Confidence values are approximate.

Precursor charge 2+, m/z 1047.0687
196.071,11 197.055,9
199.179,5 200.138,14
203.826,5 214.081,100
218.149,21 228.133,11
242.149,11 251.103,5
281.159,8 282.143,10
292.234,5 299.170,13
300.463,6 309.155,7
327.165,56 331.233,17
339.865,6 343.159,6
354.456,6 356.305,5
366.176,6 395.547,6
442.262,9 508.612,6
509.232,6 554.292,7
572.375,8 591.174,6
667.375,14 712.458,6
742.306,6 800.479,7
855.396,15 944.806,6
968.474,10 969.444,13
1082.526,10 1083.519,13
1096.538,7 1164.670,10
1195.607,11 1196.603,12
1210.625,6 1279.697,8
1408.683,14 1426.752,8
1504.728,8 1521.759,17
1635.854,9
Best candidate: (+42.01)-GNIINLFDHLNDLLQIAK
Reliability: 85%
Competing matches: none of these (15%)
Monoisotopic mass: 2092.1317 Da | Precursor error: -4.2 ppm | Intensity explained: 65% | Bonds covered: 11 of 17 | Protein: Anaerobic ribonucleoside-triphosphate reductase (Fjoh_4058, A5FCK4) | Order not fixed by the main ion series: G1-N2, I4-N5, H9-N11, L14-Q15, A17-K18
Fragment matches:
196.071,11 [b2-H2O+] 197.055,9 [b2-NH3+]
199.179,5 [unassigned] 200.138,14 [y2-H2O+]
203.826,5 [unassigned] 214.081,100 [b2+]
218.149,21 [y2+] 228.133,11 [internal NI]
242.149,11 [internal LQ] 251.103,5 [unassigned]
281.159,8 [unassigned] 282.143,10 [unassigned]
292.234,5 [unassigned] 299.170,13 [a3+]
300.463,6 [unassigned] 309.155,7 [b3-H2O+]
327.165,56 [b3+] 331.233,17 [y3+]
339.865,6 [unassigned] 343.159,6 [internal LND]
354.456,6 [unassigned] 356.305,5 [unassigned]
366.176,6 [internal DHL] 395.547,6 [unassigned]
442.262,9 [y4-NH3+] 508.612,6 [unassigned]
509.232,6 [unassigned] 554.292,7 [b5+]
572.375,8 [y5+] 591.174,6 [unassigned]
667.375,14 [b6+] 712.458,6 [unassigned]
742.306,6 [unassigned] 800.479,7 [y7+]
855.396,15 [unassigned] 944.806,6 [unassigned]
968.474,10 [unassigned] 969.444,13 [unassigned]
1082.526,10 [unassigned] 1083.519,13 [unassigned]
1096.538,7 [unassigned] 1164.670,10 [y10+]
1195.607,11 [unassigned] 1196.603,12 [unassigned]
1210.625,6 [unassigned] 1279.697,8 [y11+]
1408.683,14 [b12+] 1426.752,8 [y12+]
1504.728,8 [b13-NH3+] 1521.759,17 [b13+]
1635.854,9 [unassigned]

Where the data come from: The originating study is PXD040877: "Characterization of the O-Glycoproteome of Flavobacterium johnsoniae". Source species: Flavobacterium johnsoniae UW101. Experimental condition: strain: UW101; material: soluble fraction; extract: SDS-PAGE gel bands, trypsin digest. The sample was digested using trypsin. Instrument of acquisition: Orbitrap Fusion Lumos.